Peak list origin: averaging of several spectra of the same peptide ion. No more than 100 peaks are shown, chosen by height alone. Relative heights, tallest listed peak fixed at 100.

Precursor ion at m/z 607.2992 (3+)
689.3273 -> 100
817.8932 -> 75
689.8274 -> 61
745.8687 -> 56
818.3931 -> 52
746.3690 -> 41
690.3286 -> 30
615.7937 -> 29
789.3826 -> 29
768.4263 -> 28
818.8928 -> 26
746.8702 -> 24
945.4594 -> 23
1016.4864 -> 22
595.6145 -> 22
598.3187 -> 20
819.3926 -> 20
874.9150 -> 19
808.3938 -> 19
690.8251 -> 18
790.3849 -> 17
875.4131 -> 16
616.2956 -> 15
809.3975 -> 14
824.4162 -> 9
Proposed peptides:
1) ANGSLFDVAHMC(+57.02)GLSLK (99%)
Mods: carbamidomethylation on C12; Calculated monoisotopic mass: 1818.8757 Da; Explained intensity: 88%; Bonds covered: 9 of 16
Ions assigned:
| m/z | ion |
|---|---|
| 615.79 | y11^2 |
| 616.30 | y11^2 M+1 |
| 689.33 | y12^2 |
| 689.83 | y12^2 M+1 |
| 690.33 | y12^2 M+2 |
| 690.83 | y12^2 M+3 |
| 745.87 | y13^2 |
| 746.37 | y13^2 M+1 |
| 746.87 | y13^2 M+2 |
| 789.38 | y14^2 |
| 808.39 | y7 |
| 809.40 | y7 M+1 |
| 817.89 | y15^2 |
| 818.39 | y15^2 M+1 |
| 818.89 | y15^2 M+2 |
| 819.39 | y15^2 M+3 |
| 874.92 | y16^2 |
| 875.41 | y16^2 M+1 |
| 945.46 | y8 |
| 1016.49 | y9 |

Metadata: Organism: Zea mays. The fragments were produced by CID.